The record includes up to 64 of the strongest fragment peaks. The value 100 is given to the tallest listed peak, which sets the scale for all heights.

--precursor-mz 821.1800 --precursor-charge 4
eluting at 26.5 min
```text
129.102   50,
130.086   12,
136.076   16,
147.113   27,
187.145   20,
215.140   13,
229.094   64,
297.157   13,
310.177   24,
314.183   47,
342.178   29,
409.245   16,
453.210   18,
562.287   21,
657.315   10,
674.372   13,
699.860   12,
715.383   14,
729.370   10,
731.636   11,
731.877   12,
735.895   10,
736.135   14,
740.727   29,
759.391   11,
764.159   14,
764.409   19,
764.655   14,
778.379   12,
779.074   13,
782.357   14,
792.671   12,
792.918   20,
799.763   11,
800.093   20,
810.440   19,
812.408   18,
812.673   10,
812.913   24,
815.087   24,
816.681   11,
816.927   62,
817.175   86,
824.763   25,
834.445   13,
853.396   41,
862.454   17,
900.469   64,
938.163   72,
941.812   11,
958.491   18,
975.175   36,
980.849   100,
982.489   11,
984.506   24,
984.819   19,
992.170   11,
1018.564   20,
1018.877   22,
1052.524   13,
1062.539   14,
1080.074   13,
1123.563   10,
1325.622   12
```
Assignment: GGNIQLNLHDGRNQIVKVSDAAKAEEDVYK
How sure: high
Modifications: none; Calculated monoisotopic mass: 3280.6800 Da; Mass error: +3.3 ppm; Bond coverage: 18 of 29; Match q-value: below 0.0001; From protein: Small ribosomal subunit protein eS4 (rps4e, P62428); Residues: 133-162; Residues the ladder does not order: G11-Q14, I15-V18, S19-D20, A22-K23, E25-D27
Identified fragments:
147.11: y1
310.18: y2
409.25: y3
782.36: y6
853.40: y7
1052.52: y9
1123.56: y10
562.29: y10(2+)
1325.62: y12
740.73: y20(3+)
779.07: y21(3+)
824.76: y22(3+)
862.45: y23(3+)
900.47: y24(3+)
938.16: y25(3+)
980.85: y26(3+)
764.16: y27(4+)
792.67: y28(4+)
229.09: b3
342.18: b4
810.44: b8
1062.54: b10
759.39: b14(2+)
1080.07: b20(2+)
958.49: b27(3+)
129.10: y1-H2O
130.09: y1-NH3
453.21: b5-NH3
314.18: a4
816.68: parent-H2O(4+)
816.93: parent-NH3(4+)
136.08: imm. Y
764.41: y27(4+)+i
764.66: y27(4+)+2i
792.92: y28(4+)+i
817.18: parent-NH3(4+)+i

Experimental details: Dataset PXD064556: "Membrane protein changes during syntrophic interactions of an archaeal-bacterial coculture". The study covers Nitratidesulfovibrio vulgaris str. Hildenborough and Methanococcus maripaludis S2. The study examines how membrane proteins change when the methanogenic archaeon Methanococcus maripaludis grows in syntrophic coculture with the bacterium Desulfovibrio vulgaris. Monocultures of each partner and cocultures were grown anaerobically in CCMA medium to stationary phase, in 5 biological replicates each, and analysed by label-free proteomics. Conditions of this sample: treatment: monoculture; material: whole cells; medium: CCMA medium, anaerobic, 37 °C; time: stationary phase. Digestion: trypsin. Instrument and fragmentation method: Orbitrap Exploris 480, HCD.